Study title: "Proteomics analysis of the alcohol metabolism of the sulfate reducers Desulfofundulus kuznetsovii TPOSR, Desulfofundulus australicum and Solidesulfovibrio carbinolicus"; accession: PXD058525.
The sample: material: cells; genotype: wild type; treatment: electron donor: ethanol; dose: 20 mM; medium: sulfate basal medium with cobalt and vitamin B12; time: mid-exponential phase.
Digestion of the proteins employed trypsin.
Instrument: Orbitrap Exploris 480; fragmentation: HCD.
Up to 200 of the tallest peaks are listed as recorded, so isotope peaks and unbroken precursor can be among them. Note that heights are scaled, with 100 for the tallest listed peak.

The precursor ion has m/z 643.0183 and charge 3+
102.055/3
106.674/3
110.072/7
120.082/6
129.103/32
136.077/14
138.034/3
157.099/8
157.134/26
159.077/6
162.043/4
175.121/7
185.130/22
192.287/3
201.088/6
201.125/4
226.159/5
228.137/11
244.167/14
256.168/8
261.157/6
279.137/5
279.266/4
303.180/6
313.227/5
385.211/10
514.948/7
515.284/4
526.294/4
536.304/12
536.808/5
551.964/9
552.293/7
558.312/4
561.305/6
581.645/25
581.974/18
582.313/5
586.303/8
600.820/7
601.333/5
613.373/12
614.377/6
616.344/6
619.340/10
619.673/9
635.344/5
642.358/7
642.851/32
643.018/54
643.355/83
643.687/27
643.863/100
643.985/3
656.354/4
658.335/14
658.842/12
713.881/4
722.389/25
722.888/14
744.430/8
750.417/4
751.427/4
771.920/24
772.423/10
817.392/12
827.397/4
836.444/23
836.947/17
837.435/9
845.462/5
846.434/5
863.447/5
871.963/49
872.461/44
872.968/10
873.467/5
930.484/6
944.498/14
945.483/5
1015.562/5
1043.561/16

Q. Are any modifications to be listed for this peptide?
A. No.

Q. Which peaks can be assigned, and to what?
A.
mz,ion
102.06,immonium E
157.13,a2
175.12,y1
185.13,b2
201.09,internal-AE
256.17,b3
303.18,y2
385.21,b4
536.30,y9++
536.81,y9++ isotope
581.65,y15+++
581.97,y15+++ isotope
582.31,y15+++ 2nd isotope
600.82,y10++
616.34,y5
619.34,y16+++
619.67,y16+++ isotope
643.02,prec+++
643.36,prec+++ isotope
643.69,prec+++ 2nd isotope
656.35,b12++
658.34,y11++
658.84,y11++ isotope
713.88,y12-NH3++
722.39,y12++
722.89,y12++ isotope
771.92,y13++
772.42,y13++ isotope
836.44,y14++
836.95,y14++ isotope
863.45,y15-NH3++
871.96,y15++
872.46,y15++ isotope
872.97,y15++ 2nd isotope
873.47,y15++ 3rd isotope

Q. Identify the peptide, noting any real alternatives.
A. ALAEVKDEIRADLAEQR, confident